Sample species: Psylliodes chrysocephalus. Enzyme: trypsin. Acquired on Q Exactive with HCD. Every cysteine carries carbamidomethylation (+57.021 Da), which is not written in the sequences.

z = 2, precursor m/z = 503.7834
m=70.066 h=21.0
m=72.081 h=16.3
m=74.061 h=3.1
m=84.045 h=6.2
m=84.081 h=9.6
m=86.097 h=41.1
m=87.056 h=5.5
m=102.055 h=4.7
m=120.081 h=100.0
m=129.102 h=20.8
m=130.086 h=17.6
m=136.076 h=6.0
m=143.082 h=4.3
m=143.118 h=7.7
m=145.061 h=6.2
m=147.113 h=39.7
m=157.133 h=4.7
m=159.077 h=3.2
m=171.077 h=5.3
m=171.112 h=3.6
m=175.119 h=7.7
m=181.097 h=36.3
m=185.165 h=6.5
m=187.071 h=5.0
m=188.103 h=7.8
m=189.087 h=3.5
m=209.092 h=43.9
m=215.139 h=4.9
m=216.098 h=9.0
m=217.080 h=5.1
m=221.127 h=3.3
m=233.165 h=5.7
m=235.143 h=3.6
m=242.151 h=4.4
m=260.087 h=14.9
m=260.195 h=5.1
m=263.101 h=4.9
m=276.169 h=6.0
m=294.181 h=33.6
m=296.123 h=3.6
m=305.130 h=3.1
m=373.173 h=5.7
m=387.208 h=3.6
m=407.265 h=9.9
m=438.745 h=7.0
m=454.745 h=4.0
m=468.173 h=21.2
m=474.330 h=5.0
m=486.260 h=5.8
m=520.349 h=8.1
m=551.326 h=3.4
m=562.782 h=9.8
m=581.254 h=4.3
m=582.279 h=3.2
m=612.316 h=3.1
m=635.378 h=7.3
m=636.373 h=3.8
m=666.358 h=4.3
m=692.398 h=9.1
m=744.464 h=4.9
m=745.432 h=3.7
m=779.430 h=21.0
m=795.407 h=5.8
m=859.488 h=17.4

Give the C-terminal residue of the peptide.
Lysine, K.

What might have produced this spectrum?
1) EVGSNLLFK [confident]

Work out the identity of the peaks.
147.113: y1 | 294.181: y2 | 407.265: y3 | 520.349: y4 | 373.173: b4 | 129.102: y1-H2O | 130.086: y1-NH3 | 276.169: y2-H2O | 102.055: a1 | 145.061: int GS | 72.081: imm. V | 84.045: imm. E-H2O | 84.081: imm. K-NH3 | 86.097: imm. L/I | 87.056: imm. N | 120.081: imm. F